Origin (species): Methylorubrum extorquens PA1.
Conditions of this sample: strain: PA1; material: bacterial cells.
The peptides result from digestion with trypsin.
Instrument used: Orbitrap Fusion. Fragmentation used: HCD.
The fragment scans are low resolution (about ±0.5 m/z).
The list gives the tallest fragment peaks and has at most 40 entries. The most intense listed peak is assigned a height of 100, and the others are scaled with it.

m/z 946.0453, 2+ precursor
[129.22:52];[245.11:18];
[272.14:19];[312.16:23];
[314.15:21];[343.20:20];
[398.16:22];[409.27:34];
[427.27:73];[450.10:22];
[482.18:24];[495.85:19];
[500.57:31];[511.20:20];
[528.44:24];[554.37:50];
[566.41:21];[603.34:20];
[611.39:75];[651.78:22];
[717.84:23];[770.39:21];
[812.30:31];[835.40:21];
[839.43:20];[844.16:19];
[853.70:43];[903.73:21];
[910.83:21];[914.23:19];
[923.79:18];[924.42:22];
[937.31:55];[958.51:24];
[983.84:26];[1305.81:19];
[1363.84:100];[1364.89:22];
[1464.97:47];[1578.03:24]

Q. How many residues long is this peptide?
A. 19 amino acid residues.

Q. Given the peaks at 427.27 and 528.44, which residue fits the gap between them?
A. A gap of 101.17 fits threonine (T), residue mass 101.05.

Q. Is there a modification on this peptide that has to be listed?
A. Yes, it has carbamidomethylation on C10.

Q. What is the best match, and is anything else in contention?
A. ANKLTGPILC[+57.0215]LVGPPGVGK
P(correct): 0.99

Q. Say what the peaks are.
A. 554.37 is y6, 611.39 is y7, 1363.84 is y14, 1464.97 is y15, 1578.03 is y16, 853.70 is y17^2, 910.83 is y18^2, 314.15 is b3, 427.27 is b4, 528.44 is b5, 129.22 is y1-H2O, 343.20 is y4-NH3, 409.27 is b4-H2O, 937.31 is parent-H2O^2, 1364.89 is y14 13C

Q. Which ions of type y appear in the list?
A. y6, y7, y14, y15, y16, y17 and y18.